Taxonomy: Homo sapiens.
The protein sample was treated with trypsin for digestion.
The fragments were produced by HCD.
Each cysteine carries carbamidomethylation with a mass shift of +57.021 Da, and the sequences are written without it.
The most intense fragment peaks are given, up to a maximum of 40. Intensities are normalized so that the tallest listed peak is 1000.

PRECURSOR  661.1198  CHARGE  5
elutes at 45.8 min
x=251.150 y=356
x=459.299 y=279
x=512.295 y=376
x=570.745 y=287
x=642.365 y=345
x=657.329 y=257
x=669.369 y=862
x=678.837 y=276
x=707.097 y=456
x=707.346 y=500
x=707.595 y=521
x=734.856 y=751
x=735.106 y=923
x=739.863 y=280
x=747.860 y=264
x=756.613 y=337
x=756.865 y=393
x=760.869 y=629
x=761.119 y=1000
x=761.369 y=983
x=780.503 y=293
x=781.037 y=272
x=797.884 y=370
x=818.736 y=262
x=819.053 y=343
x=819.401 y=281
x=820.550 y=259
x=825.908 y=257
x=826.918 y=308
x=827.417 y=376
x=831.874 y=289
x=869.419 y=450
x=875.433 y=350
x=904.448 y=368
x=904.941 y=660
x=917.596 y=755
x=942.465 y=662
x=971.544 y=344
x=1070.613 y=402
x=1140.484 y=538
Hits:
- (carb)-AFSQNSGLINHQRIHTGEKPYECVQCGK 0.60
- something else 0.40
Neutral mass: 3300.563 Da
What each peak is:
x=251.150 y=356 = unknown
x=459.299 y=279 = unknown
x=512.295 y=376 = unknown
x=570.745 y=287 = y9²⁺
x=642.365 y=345 = unknown
x=657.329 y=257 = unknown
x=669.369 y=862 = unknown
x=678.837 y=276 = unknown
x=707.097 y=456 = unknown
x=707.346 y=500 = unknown
x=707.595 y=521 = unknown
x=734.856 y=751 = unknown
x=735.106 y=923 = unknown
x=739.863 y=280 = b13-H2O²⁺
x=747.860 y=264 = unknown
x=756.613 y=337 = unknown
x=756.865 y=393 = unknown
x=760.869 y=629 = unknown
x=761.119 y=1000 = unknown
x=761.369 y=983 = unknown
x=780.503 y=293 = unknown
x=781.037 y=272 = y19³⁺
x=797.884 y=370 = unknown
x=818.736 y=262 = y20³⁺
x=819.053 y=343 = unknown
x=819.401 y=281 = unknown
x=820.550 y=259 = unknown
x=825.908 y=257 = unknown
x=826.918 y=308 = unknown
x=827.417 y=376 = unknown
x=831.874 y=289 = unknown
x=869.419 y=450 = unknown
x=875.433 y=350 = y22³⁺
x=904.448 y=368 = y23³⁺
x=904.941 y=660 = unknown
x=917.596 y=755 = unknown
x=942.465 y=662 = y24³⁺
x=971.544 y=344 = unknown
x=1070.613 y=402 = unknown
x=1140.484 y=538 = y9